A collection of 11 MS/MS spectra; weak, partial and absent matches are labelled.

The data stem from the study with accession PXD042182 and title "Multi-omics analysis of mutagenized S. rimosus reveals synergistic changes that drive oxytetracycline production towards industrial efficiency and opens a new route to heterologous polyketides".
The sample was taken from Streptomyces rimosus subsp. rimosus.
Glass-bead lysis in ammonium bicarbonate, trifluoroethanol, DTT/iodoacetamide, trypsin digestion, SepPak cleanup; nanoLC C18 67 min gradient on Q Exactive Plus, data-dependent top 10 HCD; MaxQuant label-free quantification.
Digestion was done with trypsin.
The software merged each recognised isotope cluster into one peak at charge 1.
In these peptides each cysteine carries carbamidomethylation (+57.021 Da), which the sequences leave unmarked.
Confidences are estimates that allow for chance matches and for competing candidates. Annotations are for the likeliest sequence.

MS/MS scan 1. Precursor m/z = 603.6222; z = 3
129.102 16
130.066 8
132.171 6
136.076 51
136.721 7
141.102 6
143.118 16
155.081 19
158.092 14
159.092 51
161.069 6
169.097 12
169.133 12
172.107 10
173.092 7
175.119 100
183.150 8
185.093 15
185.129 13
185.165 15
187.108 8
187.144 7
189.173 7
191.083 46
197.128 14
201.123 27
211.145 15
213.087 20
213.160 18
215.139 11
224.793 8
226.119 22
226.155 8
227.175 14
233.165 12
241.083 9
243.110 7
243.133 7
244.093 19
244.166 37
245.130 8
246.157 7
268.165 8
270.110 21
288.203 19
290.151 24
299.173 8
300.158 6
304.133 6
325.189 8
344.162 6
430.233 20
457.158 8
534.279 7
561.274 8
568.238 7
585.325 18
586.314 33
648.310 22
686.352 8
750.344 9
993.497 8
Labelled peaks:
244.166  y2 +PK
187.108  y3²⁺ +E
430.233  y4 +G
648.310  y6 +SM
244.093  b3 +GAD
561.274  b6 +FVA
129.102  y1-H2O
226.155  y2-H2O
159.092  imm. W
Candidate: GADFVATDVWVSMGEPK
Confidence: probable, 90%

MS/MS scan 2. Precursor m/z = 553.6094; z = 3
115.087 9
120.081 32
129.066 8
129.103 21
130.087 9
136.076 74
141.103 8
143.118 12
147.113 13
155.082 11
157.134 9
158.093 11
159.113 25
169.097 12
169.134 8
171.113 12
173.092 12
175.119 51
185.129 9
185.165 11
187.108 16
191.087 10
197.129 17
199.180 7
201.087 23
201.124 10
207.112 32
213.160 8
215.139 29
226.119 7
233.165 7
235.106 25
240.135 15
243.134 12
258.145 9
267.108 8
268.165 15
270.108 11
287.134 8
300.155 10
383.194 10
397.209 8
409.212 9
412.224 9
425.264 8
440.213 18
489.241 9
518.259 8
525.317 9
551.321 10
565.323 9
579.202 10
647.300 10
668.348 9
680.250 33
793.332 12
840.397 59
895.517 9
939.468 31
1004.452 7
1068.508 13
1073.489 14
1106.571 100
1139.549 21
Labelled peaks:
175.119  y1 +R
425.264  y3 +LH
668.348  y5 +QD
840.397  y7 +GD
939.468  y8 +V
1068.508  y9 +E
1139.549  y10 +A
235.106  b2 +YA
158.093  y1-NH3
207.112  a2
240.135  internal AVS-H2O
258.145  internal AVS
300.155  internal VAE
136.076  imm. Y
Candidate: YAVSVAEVGDQDLHR
Confidence: secure, 99%

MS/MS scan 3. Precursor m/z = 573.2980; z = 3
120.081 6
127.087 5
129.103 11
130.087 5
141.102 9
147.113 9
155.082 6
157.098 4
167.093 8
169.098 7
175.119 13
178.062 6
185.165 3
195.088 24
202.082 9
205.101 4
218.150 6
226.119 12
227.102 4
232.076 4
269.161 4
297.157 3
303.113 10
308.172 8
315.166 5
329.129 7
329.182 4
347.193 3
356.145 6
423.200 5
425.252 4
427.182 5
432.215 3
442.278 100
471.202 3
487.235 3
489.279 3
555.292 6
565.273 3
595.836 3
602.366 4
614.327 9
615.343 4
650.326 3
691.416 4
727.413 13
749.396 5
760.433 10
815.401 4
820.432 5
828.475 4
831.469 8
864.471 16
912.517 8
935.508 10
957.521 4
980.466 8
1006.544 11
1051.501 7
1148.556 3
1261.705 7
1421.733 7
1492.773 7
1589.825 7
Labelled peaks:
175.119  y1 +R
442.278  y4 +PGL
614.327  y6 +GD
727.413  y7 +L
864.471  y8 +H
935.508  y9 +A
1006.544  y10 +A
595.836  y12²⁺ +AL
1261.705  y13 +A
1421.733  y14 +C
1492.773  y15 +A
1589.825  y16 +P
226.119  b3 +AGP
297.157  b4 +A
425.252  y4-NH3
487.235  b11-H2O²⁺
269.161  a4
127.087  internal GP-CO
141.102  internal PA-CO
155.082  internal GP
169.098  internal PA
232.076  internal AC
303.113  internal ACA
308.172  internal HLG
329.129  internal PAC
423.200  internal HLGD
471.202  internal PACAA
Candidate: AGPACAALAAHLGDPGLR
Confidence: secure, 99%

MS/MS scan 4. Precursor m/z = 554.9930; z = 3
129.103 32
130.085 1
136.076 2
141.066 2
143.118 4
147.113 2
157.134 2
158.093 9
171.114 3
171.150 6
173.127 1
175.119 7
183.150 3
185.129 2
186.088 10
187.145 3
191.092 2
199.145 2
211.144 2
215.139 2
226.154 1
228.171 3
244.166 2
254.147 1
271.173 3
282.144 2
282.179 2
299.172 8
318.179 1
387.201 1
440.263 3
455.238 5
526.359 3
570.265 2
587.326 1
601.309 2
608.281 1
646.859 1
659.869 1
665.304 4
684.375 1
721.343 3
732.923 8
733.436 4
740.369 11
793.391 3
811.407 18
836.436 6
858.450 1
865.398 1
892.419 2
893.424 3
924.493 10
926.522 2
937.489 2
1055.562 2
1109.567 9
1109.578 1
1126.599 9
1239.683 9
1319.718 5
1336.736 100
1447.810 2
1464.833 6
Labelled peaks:
175.119  y1 +R
440.263  y4 +PAP
926.522  y9
1055.562  y10 +E
1126.599  y11 +A
1239.683  y12 +L
1336.736  y13 +P
1464.833  y14 +K
732.923  y14²⁺
199.145  b2 +VV
158.093  y1-NH3
1109.567  y11-NH3
1319.718  y13-NH3
659.869  y13-H2O²⁺
1447.810  y14-NH3
171.150  a2
157.134  internal LA-CO
183.150  internal PL-CO
185.129  internal LA
211.144  internal PL
226.154  internal KP
228.171  internal VK
282.179  internal PLA
Candidate: VVKPLAETAGTRPAPR
Confidence: secure, 99%

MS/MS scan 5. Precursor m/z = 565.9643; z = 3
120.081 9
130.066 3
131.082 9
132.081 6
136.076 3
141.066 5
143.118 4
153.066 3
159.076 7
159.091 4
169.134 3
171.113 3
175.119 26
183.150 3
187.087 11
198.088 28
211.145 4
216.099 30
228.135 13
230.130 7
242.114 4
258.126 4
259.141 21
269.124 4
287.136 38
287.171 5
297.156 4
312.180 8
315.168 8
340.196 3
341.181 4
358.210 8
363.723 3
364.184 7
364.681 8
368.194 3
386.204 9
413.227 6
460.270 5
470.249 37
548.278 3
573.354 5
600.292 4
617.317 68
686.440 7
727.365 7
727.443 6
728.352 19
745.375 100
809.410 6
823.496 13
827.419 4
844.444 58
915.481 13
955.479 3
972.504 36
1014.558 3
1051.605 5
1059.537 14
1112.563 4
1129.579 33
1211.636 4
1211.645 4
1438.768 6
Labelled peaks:
175.119  y1 +R
460.270  y3 +WV
573.354  y4 +L
686.440  y5 +L
823.496  y6 +H
1051.605  y8 +DI
1211.636  y9 +C
1438.768  y12 +GGL
258.126  b2 +AW
230.130  a2
159.091  imm. W
Candidate: AWGGLCDIHLLWVR
Confidence: probable, 90%

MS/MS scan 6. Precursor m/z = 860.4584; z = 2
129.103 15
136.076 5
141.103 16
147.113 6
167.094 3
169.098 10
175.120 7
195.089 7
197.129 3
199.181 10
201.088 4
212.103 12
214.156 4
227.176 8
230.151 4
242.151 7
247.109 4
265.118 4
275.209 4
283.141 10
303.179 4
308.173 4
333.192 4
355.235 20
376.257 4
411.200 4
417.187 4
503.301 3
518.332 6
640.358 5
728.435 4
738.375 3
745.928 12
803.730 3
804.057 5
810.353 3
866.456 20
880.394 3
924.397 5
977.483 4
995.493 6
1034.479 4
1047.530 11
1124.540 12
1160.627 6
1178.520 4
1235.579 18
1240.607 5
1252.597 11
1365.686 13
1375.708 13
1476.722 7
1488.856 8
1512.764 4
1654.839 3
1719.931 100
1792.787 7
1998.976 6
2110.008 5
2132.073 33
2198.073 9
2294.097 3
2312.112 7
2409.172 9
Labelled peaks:
147.113  y1 +K
333.192  y2 +W
503.301  y4 +GL
640.358  y5 +H
866.456  y7 +PE
995.493  y8 +E
1124.540  y9 +E
1252.597  y10 +Q
1365.686  y11 +I
227.176  b2 +LL
355.235  b3 +Q
129.103  y1-H2O
977.483  y8-H2O
1235.579  y10-NH3
1476.722  y12-NH3
738.375  y12-H2O²⁺
199.181  a2
308.173  internal HGL
Candidate: LLQIQEEPEHGLWK
Confidence: secure, 99%

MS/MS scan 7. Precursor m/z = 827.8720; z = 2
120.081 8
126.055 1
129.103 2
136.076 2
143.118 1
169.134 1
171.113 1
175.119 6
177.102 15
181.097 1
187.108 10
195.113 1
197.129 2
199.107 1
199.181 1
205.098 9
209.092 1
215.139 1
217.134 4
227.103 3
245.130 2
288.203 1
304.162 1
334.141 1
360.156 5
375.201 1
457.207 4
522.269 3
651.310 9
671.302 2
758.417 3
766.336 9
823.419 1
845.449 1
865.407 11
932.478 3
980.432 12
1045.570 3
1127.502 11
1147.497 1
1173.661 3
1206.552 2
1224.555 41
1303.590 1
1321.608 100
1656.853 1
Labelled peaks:
175.119  y1 +R
304.162  y2 +E
375.201  y3 +A
522.269  y4 +F
651.310  y5 +E
766.336  y6 +D
865.407  y7 +V
980.432  y8 +D
1127.502  y9 +F
1224.555  y10 +P
1321.608  y11 +P
205.098  b2 +GF
334.141  b3 +E
1206.552  y10-H2O
1303.590  y11-H2O
177.102  a2
195.113  internal PP
199.107  internal EP-CO
209.092  internal EP-H2O
217.134  internal PF-CO
227.103  internal EP
245.130  internal PF
360.156  internal PFD
457.207  internal PPFD
671.302  internal PPFDVD
120.081  imm. F
Candidate: GFEPPFDVDEFAER
Confidence: secure, 99%

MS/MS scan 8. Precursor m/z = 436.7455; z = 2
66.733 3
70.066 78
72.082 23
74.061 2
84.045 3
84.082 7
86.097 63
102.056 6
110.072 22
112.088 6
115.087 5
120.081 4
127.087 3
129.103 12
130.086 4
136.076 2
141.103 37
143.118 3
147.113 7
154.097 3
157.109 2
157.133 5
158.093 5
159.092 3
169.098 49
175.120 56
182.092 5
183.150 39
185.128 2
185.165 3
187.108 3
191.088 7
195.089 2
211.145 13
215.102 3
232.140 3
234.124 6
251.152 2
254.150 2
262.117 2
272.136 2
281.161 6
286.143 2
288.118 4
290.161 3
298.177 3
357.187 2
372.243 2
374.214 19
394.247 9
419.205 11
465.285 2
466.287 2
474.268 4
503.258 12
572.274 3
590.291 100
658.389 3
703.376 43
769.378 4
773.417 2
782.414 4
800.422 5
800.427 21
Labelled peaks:
175.120  y1 +R
474.268  y4 +VAE
658.389  y6 +AL
773.417  y7 +D
215.102  b2 +VD
286.143  b3 +A
157.109  y1-H2O
158.093  y1-NH3
357.187  y3-H2O
187.108  a2
72.082  imm. V
84.045  imm. E-H2O
86.097  imm. L/I
102.056  imm. E
112.088  imm. R-NH3
Candidate: VDALVAER
Confidence: probable, 95%

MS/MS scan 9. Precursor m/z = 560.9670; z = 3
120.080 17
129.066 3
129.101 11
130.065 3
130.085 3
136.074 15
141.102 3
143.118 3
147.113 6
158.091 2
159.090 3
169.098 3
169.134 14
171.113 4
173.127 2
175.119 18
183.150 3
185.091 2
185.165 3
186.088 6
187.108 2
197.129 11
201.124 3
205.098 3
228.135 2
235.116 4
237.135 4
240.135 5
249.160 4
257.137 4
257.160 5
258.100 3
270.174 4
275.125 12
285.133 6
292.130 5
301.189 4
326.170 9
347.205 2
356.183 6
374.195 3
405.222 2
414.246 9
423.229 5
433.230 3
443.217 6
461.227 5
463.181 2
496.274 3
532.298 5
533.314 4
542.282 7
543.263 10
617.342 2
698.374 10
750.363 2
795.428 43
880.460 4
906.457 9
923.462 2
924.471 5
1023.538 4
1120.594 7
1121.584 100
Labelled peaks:
175.119  y1 +R
414.246  y4 +PAA
698.374  y6 +HF
795.428  y7 +P
924.471  y8 +E
1023.538  y9 +V
617.342  y11²⁺ +LP
129.066  b2 +AG
186.088  b3 +G
906.457  y8-H2O
158.091  a3
240.135  internal PAA
326.170  internal PVE
120.080  imm. F
136.074  imm. Y
Candidate: AGGVYLPVEPHFPAAR
Confidence: secure, 99%

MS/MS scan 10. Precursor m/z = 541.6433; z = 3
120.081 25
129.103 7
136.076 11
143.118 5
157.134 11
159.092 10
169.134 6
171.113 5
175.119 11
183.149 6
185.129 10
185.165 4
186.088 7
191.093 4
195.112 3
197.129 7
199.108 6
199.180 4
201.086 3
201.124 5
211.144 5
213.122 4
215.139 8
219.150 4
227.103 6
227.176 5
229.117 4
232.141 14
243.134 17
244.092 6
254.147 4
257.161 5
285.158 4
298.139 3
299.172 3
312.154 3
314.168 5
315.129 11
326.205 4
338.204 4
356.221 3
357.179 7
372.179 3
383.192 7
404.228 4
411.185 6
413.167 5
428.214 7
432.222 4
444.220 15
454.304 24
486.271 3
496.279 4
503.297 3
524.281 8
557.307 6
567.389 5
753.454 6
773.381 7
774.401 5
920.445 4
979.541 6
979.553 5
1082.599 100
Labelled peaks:
454.304  y4
567.389  y5 +I
753.454  y7 +AD
979.541  y9 +PE
129.103  y1-H2O
219.150  a2
120.081  imm. F
Candidate: VFGGGIIPEADIPPLK
Confidence: probable, 90%

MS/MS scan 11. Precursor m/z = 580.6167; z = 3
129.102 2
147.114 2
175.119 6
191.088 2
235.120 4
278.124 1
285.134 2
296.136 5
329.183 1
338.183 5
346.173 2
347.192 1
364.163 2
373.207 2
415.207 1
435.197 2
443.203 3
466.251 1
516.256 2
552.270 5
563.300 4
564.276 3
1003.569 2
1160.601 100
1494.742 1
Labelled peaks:
147.114  y1 +K
373.207  y3 +PE
1494.742  y14
129.102  y1-H2O
Candidate: GSTGPDGHYQAAPKPEK
Confidence: uncertain, 60%